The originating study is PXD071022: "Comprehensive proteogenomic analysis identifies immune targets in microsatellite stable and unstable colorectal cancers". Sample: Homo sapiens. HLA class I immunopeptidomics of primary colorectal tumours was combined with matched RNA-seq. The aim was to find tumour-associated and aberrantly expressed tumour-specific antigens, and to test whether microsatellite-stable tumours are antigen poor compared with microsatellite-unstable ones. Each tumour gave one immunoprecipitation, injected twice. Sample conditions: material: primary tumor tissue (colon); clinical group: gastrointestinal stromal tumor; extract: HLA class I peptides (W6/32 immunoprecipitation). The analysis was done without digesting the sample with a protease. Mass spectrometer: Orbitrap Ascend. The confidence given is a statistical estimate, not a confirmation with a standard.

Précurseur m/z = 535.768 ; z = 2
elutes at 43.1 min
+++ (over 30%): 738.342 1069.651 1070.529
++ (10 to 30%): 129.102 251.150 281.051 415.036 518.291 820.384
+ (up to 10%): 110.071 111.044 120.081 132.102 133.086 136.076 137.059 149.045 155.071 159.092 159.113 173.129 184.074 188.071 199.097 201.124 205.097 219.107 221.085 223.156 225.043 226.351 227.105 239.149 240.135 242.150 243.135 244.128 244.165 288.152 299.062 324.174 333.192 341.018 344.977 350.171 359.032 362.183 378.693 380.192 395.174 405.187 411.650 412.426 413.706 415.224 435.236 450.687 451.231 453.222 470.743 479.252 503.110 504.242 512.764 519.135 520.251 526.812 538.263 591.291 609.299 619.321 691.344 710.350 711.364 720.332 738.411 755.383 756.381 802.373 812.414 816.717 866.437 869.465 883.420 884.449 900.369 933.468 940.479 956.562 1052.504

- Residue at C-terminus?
  W, that is, tryptophan.

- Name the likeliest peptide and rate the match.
    HLEASAEKW (99%)

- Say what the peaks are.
  y1 +W = 205.097, y2 +K = 333.192, y6 = 691.344, y7 +E = 820.384, y8 +L = 933.468, b2 +HL = 251.150, b3 +E = 380.192, b4 +A = 451.231, b5 +S = 538.263, b6 +A = 609.299, b7 +E = 738.342, b8 +K = 866.437, y7-H2O = 802.373, b3-H2O = 362.183, b5-H2O = 520.251, b6-H2O = 591.291, b7-H2O = 720.332, a2 = 223.156, a7 = 710.350, p = 1070.529, immonium H = 110.071, immonium W = 159.092

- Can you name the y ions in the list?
  y1, y2, y6, y7 and y8.

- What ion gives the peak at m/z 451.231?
  The signal at m/z 451.231 is annotated b4: the first 4 residues (HLEA), charge 1+.

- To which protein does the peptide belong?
  Utrophin (UTRN, P46939), residues 2553 to 2561.